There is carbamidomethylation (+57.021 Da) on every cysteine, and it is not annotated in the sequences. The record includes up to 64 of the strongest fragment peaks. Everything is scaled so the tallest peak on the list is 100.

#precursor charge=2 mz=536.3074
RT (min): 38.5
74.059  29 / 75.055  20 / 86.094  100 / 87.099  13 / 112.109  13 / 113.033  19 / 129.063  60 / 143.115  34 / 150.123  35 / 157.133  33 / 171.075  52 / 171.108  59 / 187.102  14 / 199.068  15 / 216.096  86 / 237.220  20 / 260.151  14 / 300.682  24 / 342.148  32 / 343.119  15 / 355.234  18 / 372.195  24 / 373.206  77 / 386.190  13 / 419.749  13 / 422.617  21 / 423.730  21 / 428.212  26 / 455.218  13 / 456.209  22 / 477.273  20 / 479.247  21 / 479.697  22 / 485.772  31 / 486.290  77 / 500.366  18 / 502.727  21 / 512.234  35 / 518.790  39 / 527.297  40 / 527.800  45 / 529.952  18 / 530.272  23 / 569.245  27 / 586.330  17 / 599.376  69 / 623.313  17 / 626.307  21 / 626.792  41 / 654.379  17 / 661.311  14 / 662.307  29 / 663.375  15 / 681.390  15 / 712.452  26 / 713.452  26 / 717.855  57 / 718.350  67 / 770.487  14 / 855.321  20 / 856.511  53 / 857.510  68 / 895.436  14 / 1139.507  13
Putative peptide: TNSGIILPEK [near certain]
PTMs: none
Precursor error: +2.9 ppm
Bonds covered: 6 of 9
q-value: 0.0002
Precursor neutral mass: 1070.600 Da
Residues whose order the peaks leave open: S3-G4, P8-K10
Explained peaks: 74.06 -> a1 | 86.09 -> Imm-L/I | 87.10 -> Imm-L/I isotope | 199.07 -> b2-NH3 | 216.10 -> b2 | 343.12 -> b4-NH3 | 373.21 -> y3 | 419.75 -> y8-H2O++ | 455.22 -> b5-H2O | 456.21 -> b5-NH3 | 477.27 -> y9-NH3++ | 485.77 -> y9++ | 486.29 -> y4 | 527.30 -> parent-H2O++ | 527.80 -> parent-NH3++ | 586.33 -> b6 | 599.38 -> y5 | 681.39 -> b7-H2O | 712.45 -> y6 | 856.51 -> y8

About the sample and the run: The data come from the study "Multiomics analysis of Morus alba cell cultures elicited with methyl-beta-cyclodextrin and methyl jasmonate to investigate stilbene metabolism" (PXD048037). The sample was taken from Morus alba. Conditions of this sample: material: suspension culture cells; extract: total protein, phenol extraction, tryptic digest. The enzyme used for digestion was trypsin. Measured on 6550 iFunnel Q-TOF LC/MS (CID).